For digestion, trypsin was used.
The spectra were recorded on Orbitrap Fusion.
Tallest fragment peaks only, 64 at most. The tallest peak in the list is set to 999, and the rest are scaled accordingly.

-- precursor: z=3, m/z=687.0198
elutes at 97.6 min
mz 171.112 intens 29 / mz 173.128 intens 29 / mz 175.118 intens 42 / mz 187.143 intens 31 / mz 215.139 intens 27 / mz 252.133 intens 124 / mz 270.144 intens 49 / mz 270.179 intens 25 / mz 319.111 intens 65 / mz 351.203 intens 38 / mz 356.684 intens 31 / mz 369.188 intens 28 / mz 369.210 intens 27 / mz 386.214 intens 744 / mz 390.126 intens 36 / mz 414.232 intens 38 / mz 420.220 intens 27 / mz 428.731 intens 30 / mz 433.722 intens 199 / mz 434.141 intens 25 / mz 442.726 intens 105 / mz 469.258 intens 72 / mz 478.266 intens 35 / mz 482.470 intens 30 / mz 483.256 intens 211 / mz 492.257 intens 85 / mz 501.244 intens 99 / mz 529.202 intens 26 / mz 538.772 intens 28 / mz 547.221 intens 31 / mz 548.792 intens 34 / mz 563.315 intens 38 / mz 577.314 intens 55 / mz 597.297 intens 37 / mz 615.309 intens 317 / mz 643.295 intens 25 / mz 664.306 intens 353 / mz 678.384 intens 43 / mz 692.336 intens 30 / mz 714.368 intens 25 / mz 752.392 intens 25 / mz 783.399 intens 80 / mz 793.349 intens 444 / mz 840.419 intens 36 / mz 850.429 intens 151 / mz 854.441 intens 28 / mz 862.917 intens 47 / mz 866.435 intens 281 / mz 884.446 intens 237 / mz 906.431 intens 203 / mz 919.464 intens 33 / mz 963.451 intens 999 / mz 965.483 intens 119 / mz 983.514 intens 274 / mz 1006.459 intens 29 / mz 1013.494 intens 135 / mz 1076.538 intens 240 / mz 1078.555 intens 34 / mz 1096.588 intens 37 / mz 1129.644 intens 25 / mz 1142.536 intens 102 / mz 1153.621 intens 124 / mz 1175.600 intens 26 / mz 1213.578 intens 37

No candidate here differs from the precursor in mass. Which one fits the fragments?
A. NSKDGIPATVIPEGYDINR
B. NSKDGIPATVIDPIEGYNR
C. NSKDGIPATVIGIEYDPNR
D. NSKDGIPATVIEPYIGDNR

C

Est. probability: 99%
Annotation: y8 963.451, y3 386.214, y6 793.349, y5 664.306, b6 615.309, b9-H2O 866.435, b10 983.514, y9 1076.538, b9 884.446, b10-H2O++ 483.256, y7 906.431, b9-H2O++ 433.722, int. PAT-H2O 252.133, b12 1153.621, b9++ 442.726, y4 501.244, b10++ 492.257, b8 783.399, b12++ 577.314, int. PAT 270.144, y1 175.118, int. KDGI 414.232, b6-H2O 597.297, b11 1096.588, b7++ 356.684, int. GI 171.112, y9++ 538.772, y3-NH3 369.188, y10 1175.600, y13-NH3++ 714.368, int. VIG 270.179